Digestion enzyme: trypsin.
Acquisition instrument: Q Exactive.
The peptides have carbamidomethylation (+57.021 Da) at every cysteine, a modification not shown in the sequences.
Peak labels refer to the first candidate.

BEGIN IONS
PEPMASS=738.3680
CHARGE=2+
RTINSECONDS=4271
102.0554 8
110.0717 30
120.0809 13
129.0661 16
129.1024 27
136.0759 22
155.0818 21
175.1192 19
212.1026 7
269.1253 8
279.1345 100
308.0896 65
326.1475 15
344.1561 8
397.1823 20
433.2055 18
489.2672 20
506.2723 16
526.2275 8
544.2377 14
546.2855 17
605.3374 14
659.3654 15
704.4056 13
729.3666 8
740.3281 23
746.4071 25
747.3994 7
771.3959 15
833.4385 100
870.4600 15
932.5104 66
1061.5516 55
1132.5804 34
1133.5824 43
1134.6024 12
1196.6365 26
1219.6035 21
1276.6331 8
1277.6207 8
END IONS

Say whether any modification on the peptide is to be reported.
The answer is no.

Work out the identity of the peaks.
175.1192: y1 | 433.2055: y3 | 546.2855: y4 | 659.3654: y5 | 746.4071: y6 | 833.4385: y7 | 932.5104: y8 | 1061.5516: y9 | 1132.5804: y10 | 1219.6035: y11 | 1276.6331: y12 | 129.0661: b2 | 344.1561: b5 | 544.2377: b7 | 326.1475: b5-H2O | 397.1823: b6-H2O | 526.2275: b7-H2O | 729.3666: parent-H2O++ | 102.0554: imm E | 1133.5824: y10 M+1

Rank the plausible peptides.
AGAGSAEVSSILEER
Confidence: 0.99

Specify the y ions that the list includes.
y1, y3, y4, y5, y6, y7, y8, y9, y10, y11 and y12.

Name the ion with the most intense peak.
The ion y7 gives the peak at m/z 833.4385; it corresponds to the last 7 residues (SSILEER), charge 1+.

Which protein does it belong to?
ATP synthase subunit alpha (A0A4D5RMY2, Ixodes scapularis), residues 81 to 95; the same sequence is also encoded elsewhere (other genes: 1).

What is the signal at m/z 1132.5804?
The peak at m/z 1132.5804 is assigned to y10, which represents the last 10 residues (AEVSSILEER), charge 1+.